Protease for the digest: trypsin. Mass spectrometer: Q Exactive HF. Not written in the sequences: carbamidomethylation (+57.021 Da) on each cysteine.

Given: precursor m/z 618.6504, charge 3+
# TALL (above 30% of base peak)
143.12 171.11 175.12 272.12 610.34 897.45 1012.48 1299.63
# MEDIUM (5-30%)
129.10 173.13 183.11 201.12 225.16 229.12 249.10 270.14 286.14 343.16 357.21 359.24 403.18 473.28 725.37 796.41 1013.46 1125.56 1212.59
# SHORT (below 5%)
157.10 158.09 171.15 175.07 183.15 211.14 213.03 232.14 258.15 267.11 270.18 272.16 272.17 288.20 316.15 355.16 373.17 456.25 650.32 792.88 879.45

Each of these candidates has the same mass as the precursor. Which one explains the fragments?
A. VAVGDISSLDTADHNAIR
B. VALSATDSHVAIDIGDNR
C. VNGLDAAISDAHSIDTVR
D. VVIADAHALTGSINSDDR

Answer: A (VAVGDISSLDTADHNAIR). Matched b and y ions by option: 16 for A, 2 for B, 1 for C and 1 for D.

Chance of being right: 99%
Peak annotations: {"129.10": "internal VG-CO", "143.12": "a2", "157.10": "internal VG", "158.09": "y1-NH3", "171.11": "b2", "173.13": "internal IS-CO", "175.07": "internal SS", "175.12": "y1", "183.11": "internal IS-H2O", "201.12": "internal IS", "229.12": "internal DI", "270.18": "b3", "272.12": "internal VGD", "286.14": "internal GDI", "288.20": "y2", "316.15": "internal DIS", "343.16": "internal AVGD", "359.24": "y3", "373.17": "internal GDIS", "403.18": "internal DISS", "473.28": "y4", "610.34": "y5", "650.32": "y12^2+", "725.37": "y6", "792.88": "y15^2+", "796.41": "y7", "879.45": "y8-H2O", "897.45": "y8", "1012.48": "y9", "1125.56": "y10", "1212.59": "y11", "1299.63": "y12"}